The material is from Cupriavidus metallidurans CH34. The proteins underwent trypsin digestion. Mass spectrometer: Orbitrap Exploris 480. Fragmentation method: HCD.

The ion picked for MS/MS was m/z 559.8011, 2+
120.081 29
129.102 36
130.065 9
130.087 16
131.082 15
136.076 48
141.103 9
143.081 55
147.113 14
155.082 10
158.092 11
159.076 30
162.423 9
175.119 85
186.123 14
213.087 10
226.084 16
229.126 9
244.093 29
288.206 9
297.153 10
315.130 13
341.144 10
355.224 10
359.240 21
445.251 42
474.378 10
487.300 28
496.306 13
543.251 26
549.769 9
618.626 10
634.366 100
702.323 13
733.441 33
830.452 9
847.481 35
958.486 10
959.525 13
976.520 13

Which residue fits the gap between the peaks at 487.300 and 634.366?
The gap amounts to 147.066; the matching residue is phenylalanine (F) at residue mass 147.068.

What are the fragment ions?
634.366 [y5], 175.119 [y1], 143.081 [b2], 847.481 [y7], 733.441 [y6], 244.093 [internal EN], 120.081 [imm F], 487.300 [y4], 359.240 [y3], 976.520 [y8], 315.130 [internal AEN], 158.092 [y1-17], 830.452 [y7-17], 288.206 [y2]

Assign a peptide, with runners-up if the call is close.
AAENVFQAIR
Reliability: confident, 99%

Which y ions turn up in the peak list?
y1, y2, y3, y4, y5, y6, y7 and y8.

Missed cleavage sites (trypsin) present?
No missed cleavages.

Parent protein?
2-methylisocitrate lyase (prpB, Q1LN06), residues 252 to 261.

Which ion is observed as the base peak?
mz=634.366; ion=y5; description=the last 5 residues (FQAIR), charge 1+